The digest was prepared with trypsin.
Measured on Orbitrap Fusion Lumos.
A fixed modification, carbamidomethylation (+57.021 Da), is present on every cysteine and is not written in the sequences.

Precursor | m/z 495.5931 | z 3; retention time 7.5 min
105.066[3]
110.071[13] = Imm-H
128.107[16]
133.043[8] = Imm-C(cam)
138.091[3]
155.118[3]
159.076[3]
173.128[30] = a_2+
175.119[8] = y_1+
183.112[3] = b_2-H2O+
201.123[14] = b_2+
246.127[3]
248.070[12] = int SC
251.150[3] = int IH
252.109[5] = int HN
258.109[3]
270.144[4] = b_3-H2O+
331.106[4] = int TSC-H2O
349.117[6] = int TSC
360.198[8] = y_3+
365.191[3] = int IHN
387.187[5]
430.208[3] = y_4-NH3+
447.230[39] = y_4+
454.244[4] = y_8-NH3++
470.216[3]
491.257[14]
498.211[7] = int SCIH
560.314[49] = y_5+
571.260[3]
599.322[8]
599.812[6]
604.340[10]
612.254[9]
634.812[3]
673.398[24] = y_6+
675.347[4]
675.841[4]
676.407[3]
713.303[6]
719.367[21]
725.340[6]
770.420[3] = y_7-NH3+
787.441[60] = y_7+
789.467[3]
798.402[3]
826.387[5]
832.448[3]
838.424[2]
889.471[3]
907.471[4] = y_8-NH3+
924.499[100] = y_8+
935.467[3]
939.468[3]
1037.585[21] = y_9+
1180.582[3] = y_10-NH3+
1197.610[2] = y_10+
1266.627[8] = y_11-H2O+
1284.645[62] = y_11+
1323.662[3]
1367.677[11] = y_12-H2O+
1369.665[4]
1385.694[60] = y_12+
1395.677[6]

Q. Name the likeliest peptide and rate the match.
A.
  VTSCIHNILSGQR (0.99)

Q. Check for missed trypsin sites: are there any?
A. No, none.

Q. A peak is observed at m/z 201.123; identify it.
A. Identity of m/z 201.123: b_2+ - the first 2 residues (VT), charge 1+.

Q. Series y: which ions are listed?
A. y1, y3, y4, y5, y6, y7, y8, y9, y10, y11 and y12.